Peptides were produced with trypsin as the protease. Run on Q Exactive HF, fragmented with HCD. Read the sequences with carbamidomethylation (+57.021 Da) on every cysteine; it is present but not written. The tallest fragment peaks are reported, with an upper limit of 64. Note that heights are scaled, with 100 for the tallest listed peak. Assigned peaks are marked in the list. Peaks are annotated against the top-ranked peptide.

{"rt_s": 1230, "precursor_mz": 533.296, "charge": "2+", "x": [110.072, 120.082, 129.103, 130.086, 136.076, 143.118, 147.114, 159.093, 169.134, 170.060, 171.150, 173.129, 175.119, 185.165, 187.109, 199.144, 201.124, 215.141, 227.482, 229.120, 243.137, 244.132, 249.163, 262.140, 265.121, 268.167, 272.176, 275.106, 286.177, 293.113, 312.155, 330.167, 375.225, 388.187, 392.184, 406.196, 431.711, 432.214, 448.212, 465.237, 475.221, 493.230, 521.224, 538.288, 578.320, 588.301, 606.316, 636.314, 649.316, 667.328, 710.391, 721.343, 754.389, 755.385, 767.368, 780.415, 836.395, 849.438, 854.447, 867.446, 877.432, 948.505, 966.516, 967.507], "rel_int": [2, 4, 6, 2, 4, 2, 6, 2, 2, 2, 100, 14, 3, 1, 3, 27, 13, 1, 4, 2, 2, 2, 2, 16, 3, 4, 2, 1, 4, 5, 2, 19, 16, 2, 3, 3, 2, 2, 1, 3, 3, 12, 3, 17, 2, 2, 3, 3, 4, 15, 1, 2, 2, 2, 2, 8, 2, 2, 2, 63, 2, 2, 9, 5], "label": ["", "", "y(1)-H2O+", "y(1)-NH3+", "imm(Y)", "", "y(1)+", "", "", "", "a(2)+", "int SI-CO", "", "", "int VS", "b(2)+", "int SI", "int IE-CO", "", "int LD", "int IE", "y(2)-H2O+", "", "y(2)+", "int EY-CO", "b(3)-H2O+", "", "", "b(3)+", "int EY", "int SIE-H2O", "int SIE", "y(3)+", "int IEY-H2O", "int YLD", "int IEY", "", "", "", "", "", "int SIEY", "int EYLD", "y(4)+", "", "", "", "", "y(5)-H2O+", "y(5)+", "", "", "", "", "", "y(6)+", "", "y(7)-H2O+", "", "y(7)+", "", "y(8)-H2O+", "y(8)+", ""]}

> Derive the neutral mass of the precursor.
With 1.00728 as the proton mass, (m/z − 1.00728) × 2 = 1064.577 Da.

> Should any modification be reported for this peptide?
No, none to report.

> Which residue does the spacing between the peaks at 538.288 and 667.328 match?
Difference 129.040, in line with glutamate (E) (residue mass 129.043).

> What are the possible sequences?
  VVSIEYLDK, 99%

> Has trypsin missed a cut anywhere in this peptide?
There are none.